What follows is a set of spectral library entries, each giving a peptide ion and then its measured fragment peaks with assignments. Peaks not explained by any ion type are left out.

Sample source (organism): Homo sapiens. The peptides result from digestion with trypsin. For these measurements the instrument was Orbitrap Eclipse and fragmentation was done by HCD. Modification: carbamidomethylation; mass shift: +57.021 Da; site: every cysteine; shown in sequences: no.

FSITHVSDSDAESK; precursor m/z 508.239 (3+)
120.081/100 F immonium
129.103/24 y1-H2O
147.113/11 y1
207.113/20 a2
234.145/12 y2
235.106/9 b2
537.736/9 y10^2
688.322/13 y13^2
838.342/28 y8
937.407/13 y9
Confidence: 99%

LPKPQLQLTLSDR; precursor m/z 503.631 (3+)
175.119/37 y1
377.180/13 y3
490.262/100 y4
585.827/13 y10^2
591.308/38 y5
698.401/11 y12^2
704.394/25 y6
805.499/16 b7
832.444/11 y7
Confidence: 99%

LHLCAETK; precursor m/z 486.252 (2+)
129.102/33 y1-H2O
130.086/22 y1-NH3
147.112/30 y1
223.155/36 a2
230.150/6 y2-H2O
248.160/39 y2
251.150/100 b2
274.121/9 int(LC)
345.159/8 int(LCA)
359.191/5 y3-H2O
361.116/7 int(CAE)
364.233/16 b3
420.705/6 y7-H2O^2
429.709/93 y7^2
448.241/11 y4
474.204/6 int(LCAE)
482.217/6 int(HLCA)
524.263/4 b4
595.301/5 b5
608.269/41 y5
703.337/8 y6-H2O
721.353/99 y6
724.341/14 b6
858.411/11 y7
Confidence: 99%